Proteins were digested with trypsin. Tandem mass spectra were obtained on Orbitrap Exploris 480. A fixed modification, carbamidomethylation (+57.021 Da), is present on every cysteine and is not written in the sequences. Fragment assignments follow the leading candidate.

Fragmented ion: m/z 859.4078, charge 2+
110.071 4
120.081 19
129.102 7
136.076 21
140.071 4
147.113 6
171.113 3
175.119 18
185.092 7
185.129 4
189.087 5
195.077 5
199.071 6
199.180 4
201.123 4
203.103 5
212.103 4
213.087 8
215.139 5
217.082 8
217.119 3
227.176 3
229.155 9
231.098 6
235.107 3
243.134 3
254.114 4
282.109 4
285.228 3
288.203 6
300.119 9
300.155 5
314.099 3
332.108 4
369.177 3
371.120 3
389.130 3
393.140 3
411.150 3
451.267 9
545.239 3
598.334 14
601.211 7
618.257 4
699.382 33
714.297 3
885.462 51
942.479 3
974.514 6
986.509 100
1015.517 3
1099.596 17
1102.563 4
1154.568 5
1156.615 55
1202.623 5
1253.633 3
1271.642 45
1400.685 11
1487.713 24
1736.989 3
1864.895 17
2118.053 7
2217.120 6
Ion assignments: 175.12 = y1+, 288.20 = y2+, 451.27 = y3+, 598.33 = y4+, 699.38 = y5+, 885.46 = y6+, 986.51 = y7+, 1099.60 = y8+, 1156.62 = y9+, 1271.64 = y10+, 1400.69 = y11+, 1487.71 = y12+, 231.10 = b2+, 1253.63 = y10-H2O+, 213.09 = b2-H2O+, 300.12 = b3-H2O+, 601.21 = b6-H2O+, 714.30 = b7-H2O+, 203.10 = a2+, 171.11 = int(GL), 189.09 = int(TS), 199.07 = int(SE-H2O), 215.14 = int(LT), 217.08 = int(SE), 314.10 = int(SED-H2O), 332.11 = int(SED), 389.13 = int(SEDG), 120.08 = F immonium, 136.08 = Y immonium
Top hit: ETSEDGLTWTFYLR (99%)
Modifications: none | Formula: C78H112N18O26 | Precursor mass error: +0.9 ppm | Bond coverage: 12 of 13 | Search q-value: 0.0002 | Measured neutral mass: 1716.801 Da | Termini: one end was not made by the enzyme | Stretches of unproven order: E1-T2